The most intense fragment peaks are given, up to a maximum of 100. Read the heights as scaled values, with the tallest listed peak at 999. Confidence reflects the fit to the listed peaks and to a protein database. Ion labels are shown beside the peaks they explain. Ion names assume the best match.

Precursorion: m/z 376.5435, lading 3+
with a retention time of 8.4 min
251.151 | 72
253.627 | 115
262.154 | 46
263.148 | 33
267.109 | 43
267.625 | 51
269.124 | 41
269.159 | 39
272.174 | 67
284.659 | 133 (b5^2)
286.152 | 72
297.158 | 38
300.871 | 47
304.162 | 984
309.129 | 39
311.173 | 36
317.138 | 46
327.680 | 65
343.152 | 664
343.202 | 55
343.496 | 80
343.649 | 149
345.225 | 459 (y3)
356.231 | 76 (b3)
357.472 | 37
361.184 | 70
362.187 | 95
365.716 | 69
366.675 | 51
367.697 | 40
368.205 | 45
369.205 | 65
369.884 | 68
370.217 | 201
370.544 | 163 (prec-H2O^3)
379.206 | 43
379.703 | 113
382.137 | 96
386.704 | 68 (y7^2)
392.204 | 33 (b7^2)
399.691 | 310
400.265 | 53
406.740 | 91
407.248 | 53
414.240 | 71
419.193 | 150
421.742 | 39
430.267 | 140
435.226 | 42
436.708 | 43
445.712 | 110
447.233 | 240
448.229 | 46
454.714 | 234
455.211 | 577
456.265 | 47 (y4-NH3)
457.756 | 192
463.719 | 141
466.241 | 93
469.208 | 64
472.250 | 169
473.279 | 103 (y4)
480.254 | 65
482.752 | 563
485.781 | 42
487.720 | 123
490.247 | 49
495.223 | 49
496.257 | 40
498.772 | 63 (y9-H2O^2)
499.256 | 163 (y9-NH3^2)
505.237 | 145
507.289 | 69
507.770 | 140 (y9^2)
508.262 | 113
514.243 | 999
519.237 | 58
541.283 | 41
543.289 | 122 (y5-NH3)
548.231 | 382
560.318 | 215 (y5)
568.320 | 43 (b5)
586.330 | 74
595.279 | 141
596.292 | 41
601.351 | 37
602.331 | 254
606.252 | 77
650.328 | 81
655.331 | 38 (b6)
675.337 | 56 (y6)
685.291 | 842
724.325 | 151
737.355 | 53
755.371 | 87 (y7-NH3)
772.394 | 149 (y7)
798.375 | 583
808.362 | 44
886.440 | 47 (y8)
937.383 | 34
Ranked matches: {"IKNPDSQVAR": 0.99}
PTMs: none
Formula: C47H82N16O16
Theoretical neutral mass: 1126.6095 Da
Matched intensity: 16%
Cleavages seen: 7 of 9
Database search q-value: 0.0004
Observed mass: 1126.609 Da
Specificity: one end was not made by the enzyme

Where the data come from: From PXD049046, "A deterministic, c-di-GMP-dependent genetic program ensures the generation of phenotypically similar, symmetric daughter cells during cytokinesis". Organism: Myxococcus xanthus. Experimental condition: material: cells; treatment: biotin 100 µM and cephalexin 35 µg/ml; time: 4 h; medium: 1% CTT liquid medium; extract: streptavidin enrichment of biotinylated proteins, on-bead tryptic digest. enzyme=trypsin. Instrument: Orbitrap Exploris 480; fragmentation: HCD.